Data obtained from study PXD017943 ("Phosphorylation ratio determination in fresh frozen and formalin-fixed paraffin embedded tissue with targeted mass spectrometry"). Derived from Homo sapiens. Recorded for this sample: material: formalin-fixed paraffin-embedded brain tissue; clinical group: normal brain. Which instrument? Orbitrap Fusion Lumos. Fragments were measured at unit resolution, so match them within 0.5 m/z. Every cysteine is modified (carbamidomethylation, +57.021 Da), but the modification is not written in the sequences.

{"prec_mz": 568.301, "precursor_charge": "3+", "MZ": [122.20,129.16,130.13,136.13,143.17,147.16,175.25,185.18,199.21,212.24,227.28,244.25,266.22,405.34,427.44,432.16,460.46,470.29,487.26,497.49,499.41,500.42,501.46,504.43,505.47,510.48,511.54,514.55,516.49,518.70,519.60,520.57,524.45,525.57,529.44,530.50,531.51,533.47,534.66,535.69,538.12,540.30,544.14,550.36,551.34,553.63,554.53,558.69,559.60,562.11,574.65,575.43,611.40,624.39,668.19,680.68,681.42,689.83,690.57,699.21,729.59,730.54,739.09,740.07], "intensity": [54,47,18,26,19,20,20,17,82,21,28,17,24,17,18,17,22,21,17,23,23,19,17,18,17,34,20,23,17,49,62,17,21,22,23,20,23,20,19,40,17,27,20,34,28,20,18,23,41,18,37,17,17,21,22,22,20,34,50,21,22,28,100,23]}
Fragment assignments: none made
Peptide call: not identified